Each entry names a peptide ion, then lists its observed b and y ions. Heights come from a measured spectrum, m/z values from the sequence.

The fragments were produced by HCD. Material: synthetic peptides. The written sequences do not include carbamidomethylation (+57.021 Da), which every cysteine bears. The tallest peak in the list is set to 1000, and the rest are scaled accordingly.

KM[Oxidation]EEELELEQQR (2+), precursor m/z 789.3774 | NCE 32
(1302.62 1000)[y10]  (802.41 667)[y6]
(915.49 667)[y7]  (673.36 576)[y5]
(1044.53 576)[y8]  (1173.57 485)[y9]
(431.24 333)[y3]  (560.28 333)[y4]
(1449.65 242)[y11]  (175.12 182)[y1]
(276.14 151)[b2]  (303.18 121)[y2]
(905.39 91)[b7]  (405.18 61)[b3]
(663.27 61)[b5]  (725.33 61)[y11++]
(776.35 61)[b6]  (534.22 30)[b4]
(1018.48 30)[b8]  (1147.52 30)[b9]

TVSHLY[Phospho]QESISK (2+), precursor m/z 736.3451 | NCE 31
(636.29 1000)[y10++]  (234.14 760)[y2]
(592.77 490)[y9++]  (1047.48 380)[y8]
(934.39 280)[y7]  (147.11 250)[y1]
(1038.43 180)[b8]  (434.26 160)[y4]
(1125.46 150)[b9]  (1271.57 150)[y10]
(201.12 140)[b2]  (425.21 120)[b4]
(538.30 120)[b5]  (781.33 100)[b6]
(685.82 90)[y11++]  (909.39 70)[b7]
(347.23 60)[y3]  (1238.55 60)[b10]
(519.72 30)[b8++]  (563.23 30)[b9++]
(691.36 30)[y6]  (1184.53 30)[y9]
(288.16 20)[b3]  (455.20 20)[b7++]

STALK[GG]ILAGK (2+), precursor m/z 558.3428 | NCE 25
(464.30 1000)[y8++]  (501.34 700)[y5]
(275.17 640)[y3]  (204.13 560)[y2]
(743.48 510)[y6]  (927.60 450)[y8]
(189.09 320)[b2]  (856.56 300)[y7]
(388.26 280)[y4]  (912.55 250)[b8]
(841.51 240)[b7]  (260.12 230)[b3]
(428.78 210)[y7++]  (514.83 190)[y9++]
(615.35 180)[b5]  (373.21 130)[b4]
(728.43 130)[b6]  (147.11 80)[y1]
(969.57 50)[b9]  (372.24 30)[y6++]

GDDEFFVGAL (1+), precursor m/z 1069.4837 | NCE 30
(564.19 1000)[b5]  (417.13 790)[b4]
(711.26 630)[b6]  (288.08 440)[b3]
(260.16 270)[y3]  (506.30 220)[y5]
(132.10 180)[y1]  (359.23 150)[y4]
(203.14 140)[y2]  (173.06 120)[b2]
(810.33 100)[b7]

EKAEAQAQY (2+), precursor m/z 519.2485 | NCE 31
(182.08 1000)[y1]  (728.36 320)[b7]
(657.32 270)[b6]  (856.42 230)[b8]
(310.14 190)[y2]  (364.68 140)[b7++]
(458.22 130)[b4]  (329.18 110)[b3]
(529.26 90)[b5]  (381.18 80)[y3]
(258.14 60)[b2]  (428.71 40)[b8++]
(580.27 30)[y5]  (509.24 20)[y4]
(908.45 20)[y8]